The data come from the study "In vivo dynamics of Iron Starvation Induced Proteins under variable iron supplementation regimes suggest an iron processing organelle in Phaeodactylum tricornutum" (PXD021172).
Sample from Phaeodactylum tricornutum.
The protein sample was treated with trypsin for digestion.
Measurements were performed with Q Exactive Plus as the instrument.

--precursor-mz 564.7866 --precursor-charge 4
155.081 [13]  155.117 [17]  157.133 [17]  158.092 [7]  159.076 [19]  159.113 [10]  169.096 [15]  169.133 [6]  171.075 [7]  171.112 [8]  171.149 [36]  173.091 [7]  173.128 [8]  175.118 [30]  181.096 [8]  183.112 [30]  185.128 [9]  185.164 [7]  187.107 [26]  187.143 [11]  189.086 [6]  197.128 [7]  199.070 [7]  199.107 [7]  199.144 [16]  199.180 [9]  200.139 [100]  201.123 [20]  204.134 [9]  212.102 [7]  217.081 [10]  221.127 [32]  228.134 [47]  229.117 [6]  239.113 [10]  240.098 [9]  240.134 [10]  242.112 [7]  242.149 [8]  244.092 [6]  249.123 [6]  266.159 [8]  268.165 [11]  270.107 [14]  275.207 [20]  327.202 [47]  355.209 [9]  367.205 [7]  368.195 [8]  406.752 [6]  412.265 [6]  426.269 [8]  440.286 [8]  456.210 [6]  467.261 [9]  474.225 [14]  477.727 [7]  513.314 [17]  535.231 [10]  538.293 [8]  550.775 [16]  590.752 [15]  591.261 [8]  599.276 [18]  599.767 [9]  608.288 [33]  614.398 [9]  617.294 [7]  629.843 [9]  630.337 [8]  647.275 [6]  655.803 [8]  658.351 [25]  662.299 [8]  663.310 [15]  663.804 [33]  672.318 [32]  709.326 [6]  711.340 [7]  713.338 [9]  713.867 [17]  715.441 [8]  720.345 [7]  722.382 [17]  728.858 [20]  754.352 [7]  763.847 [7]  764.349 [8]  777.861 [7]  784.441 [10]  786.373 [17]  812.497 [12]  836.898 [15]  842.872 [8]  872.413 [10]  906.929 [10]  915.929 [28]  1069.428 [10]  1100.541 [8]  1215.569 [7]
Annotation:
  200.139 a(2)+
  228.134 b(2)+
  275.207 y(2)+
  327.202 b(3)+
  367.205 internal-THK
  412.265 y(3)+
  426.269 b(4)+
  513.314 y(4)+
  550.775 y(9)++
  599.276 y(10)-H2O++
  608.288 y(10)++
  663.310 y(11)-H2O++
  663.804 y(11)-NH3++
  672.318 y(11)++
  720.345 y(12)-NH3++
  728.858 y(12)++
  777.861 y(13)-NH3++
  784.441 y(6)+
  786.373 y(13)++
  836.898 y(14)++
  872.413 b(16)++
  906.929 y(16)-H2O++
  915.929 y(16)++
  1100.541 y(9)+
  1215.569 y(10)+
Peptide: NLVVSATDLQDSNDRDTHKK
Match probability: 0.99
Alternatives: none in contention
Elemental formula: C92H154N30O36
Monoisotopic mass: 2255.1142 Da
Mass error: +1.4 ppm
Share of listed intensity explained: 39%
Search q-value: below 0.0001
From protein: Uncharacterized protein (PTTT1_LOCUS2005, A0A8J9S1M4)
Location: 704-723
Species: Phaeodactylum tricornutum